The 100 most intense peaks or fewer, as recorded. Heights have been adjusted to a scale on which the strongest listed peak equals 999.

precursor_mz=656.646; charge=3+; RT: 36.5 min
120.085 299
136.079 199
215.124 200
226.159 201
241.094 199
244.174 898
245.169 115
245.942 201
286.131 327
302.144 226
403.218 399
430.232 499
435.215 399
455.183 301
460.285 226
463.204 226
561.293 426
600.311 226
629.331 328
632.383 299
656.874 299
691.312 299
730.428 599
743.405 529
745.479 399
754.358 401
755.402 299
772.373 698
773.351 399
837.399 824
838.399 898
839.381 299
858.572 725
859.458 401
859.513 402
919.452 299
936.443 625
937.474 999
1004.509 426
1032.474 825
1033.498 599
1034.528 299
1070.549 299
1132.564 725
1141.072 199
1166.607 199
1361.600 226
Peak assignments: 244.17 is y2 +PK | 430.23 is y4 +GE | 561.29 is y5 +M | 837.40 is y7 +FE | 936.44 is y8 +V | 772.37 is b7 | 435.22 is b8^2+ +P | 1032.47 is b9 +Y | 226.16 is y2-H2O | 919.45 is y8-NH3 | 754.36 is b7-H2O | 120.09 is immonium F | 136.08 is immonium Y
Likeliest peptide: GDRIENSPYVFEMGEPK [high]
Intensity explained: 34%; Bond coverage: 7 of 16; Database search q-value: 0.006; Neutral mass: 1966.916 Da

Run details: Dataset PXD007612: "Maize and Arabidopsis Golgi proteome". The study's record names Arabidopsis thaliana and Zea mays. Cleaved with trypsin. The instrument used was TripleTOF 5600.